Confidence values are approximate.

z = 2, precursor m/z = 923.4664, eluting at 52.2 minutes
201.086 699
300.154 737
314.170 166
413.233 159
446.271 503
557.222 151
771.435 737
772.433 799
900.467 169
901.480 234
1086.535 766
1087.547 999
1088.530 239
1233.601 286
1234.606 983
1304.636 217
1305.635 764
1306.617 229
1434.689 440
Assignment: AEVLEAFGEEPLDLTGR
How sure: very high, 99%
Next best: none in contention
Mods: none | Error: +1.4 ppm | Source protein: 6-deoxyerythronolide-B synthase (RAM_03165, A0A9R0NR65) | Residues: 1211-1227 | Observed mass: 1844.918 Da | Order not shown by the fragments: A1-E2, G8-E9, P11-D13, L14-R17
Assignments:
m/z 201.086: b2
m/z 300.154: b3
m/z 314.170: int LEA
m/z 413.233: b4
m/z 446.271: y4
m/z 771.435: y7
m/z 900.467: y8
m/z 1086.535: y10
m/z 1087.547: y10 isotope
m/z 1233.601: y11
m/z 1304.636: y12

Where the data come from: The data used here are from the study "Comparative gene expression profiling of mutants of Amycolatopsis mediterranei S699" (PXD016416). The sample analysed here came from Amycolatopsis mediterranei S699. Sample conditions: material: cells. The peptides come from proteins digested with trypsin. Note that the instrument was Q Exactive.